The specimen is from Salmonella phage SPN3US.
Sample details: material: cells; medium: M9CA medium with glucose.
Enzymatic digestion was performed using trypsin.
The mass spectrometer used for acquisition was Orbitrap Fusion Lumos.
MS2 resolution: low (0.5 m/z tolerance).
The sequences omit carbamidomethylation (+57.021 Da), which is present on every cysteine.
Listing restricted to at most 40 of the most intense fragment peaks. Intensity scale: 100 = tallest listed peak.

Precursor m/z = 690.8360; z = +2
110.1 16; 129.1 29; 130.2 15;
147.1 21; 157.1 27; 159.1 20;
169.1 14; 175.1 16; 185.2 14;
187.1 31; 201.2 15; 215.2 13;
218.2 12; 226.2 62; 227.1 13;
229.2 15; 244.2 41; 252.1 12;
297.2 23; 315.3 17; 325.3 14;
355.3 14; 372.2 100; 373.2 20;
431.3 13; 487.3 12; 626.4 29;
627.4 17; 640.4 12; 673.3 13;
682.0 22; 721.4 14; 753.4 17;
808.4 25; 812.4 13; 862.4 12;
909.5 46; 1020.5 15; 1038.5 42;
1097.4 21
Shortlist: {"VGSVETSSFDPQK": "99%"}
Modifications: none
Elemental formula: C59H93N15O23
Monoisotopic mass: 1379.6569 Da
Precursor mass error: +0.4 ppm
Share of listed intensity explained: 58%
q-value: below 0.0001
Peak labels: 129.1 a2 or y1-18, 147.1 y1, 157.1 b2, 226.2 b3-18, 244.2 b3, 315.3 a4, 325.3 b4-18, 355.3 y3-17, 372.2 y3, 373.2 y3 13C, 487.3 y4, 682.0 p-18^2, 721.4 y6, 808.4 y7, 909.5 y8, 1020.5 y9-18, 1038.5 y9